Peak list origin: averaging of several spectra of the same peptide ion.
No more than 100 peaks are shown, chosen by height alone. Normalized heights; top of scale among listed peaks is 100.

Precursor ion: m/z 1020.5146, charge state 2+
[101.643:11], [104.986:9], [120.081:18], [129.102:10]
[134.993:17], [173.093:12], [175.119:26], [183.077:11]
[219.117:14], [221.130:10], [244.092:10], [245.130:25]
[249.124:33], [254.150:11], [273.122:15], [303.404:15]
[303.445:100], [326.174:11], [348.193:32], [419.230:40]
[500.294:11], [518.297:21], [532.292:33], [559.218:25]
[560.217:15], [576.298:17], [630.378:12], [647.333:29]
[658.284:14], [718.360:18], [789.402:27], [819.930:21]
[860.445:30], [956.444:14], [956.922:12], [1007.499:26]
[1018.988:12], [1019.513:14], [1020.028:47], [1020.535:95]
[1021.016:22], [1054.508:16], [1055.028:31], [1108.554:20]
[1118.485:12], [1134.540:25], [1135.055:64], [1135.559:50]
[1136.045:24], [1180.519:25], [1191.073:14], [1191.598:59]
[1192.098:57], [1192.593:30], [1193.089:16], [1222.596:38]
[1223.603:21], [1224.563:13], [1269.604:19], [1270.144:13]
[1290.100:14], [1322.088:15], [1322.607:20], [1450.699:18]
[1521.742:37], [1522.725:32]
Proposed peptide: TFVAVADLN[+0.9840]TFAAAAAAVC[+57.0215]R - 99%
Molecular formula: C90H142N24O28S
Calculated mass: 2039.0146 Da
Matched intensity: 24%
Cleavages seen: 12 of 19
Protein match: Probable HTH-type transcriptional regulator LrhA (lrhA, P36771)
Protein positions: 18-37
Species: Escherichia coli
Residues whose order the peaks leave open: T1-F2, A6-N9, A16-C19
Assigned peaks:
- y1+, 175.119
- y5+, 576.298
- y6+, 647.333
- y7+, 718.360
- y8+, 789.402
- y9+, 860.445
- y10+, 1007.499
- y11+, 1108.554
- y15+, 1522.725
- b2+, 249.124
- b3+, 348.193
- b4+, 419.230
- b5+, 518.297
- b5-H2O+, 500.294
- a2+, 221.130
- F immonium, 120.081

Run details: This one is from Escherichia coli. Fragmented using HCD.